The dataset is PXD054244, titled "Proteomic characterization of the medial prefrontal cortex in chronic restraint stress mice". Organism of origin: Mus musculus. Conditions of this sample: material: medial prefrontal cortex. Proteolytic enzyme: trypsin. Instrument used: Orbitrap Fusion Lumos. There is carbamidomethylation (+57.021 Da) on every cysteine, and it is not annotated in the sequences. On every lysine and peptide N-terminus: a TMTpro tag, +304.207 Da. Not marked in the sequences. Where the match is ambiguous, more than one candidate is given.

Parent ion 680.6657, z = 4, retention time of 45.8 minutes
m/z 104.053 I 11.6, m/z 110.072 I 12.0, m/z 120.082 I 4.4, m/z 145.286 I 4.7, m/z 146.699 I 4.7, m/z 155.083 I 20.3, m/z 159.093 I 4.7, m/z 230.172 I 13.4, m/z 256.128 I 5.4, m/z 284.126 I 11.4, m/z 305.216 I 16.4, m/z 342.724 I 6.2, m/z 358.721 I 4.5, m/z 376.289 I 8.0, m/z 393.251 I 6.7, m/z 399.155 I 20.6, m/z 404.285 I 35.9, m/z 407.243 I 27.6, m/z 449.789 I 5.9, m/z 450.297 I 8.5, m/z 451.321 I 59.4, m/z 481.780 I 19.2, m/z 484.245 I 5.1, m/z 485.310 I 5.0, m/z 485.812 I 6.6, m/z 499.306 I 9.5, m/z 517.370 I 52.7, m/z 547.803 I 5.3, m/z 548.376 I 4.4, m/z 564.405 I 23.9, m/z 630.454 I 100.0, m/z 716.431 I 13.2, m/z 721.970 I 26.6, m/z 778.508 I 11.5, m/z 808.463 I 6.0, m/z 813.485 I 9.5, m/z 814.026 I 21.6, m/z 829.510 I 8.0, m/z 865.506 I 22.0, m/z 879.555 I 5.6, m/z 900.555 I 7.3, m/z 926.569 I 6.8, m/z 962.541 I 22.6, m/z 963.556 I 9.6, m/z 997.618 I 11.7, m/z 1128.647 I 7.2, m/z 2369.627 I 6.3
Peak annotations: [(104.05, "Imm-M"), (155.08, "internal PG"), (284.13, "internal PGE"), (305.22, "tag ion"), (376.29, "a1"), (399.16, "internal PGED"), (404.29, "b1"), (451.32, "y1"), (481.78, "y6++"), (517.37, "b2"), (564.41, "y2"), (630.45, "b3"), (716.43, "internal PGKE"), (721.97, "b8++"), (778.51, "b9++"), (808.46, "y4"), (813.49, "internal PPGKE"), (814.03, "b10++"), (829.51, "internal PGKEL"), (865.51, "y5"), (879.56, "b11++"), (900.56, "internal PGKELA"), (926.57, "internal PPGKEL"), (962.54, "y6")]
Plausible peptides:
1) VILPPGKELAMPGEDLK (confidence 99%)
PTMs: only the fixed ones | Molecular formula: C106[13C]21H214N22[15N]6O33S | Share of listed intensity explained: 75% | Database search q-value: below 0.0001 | Neutral mass: 2718.634 Da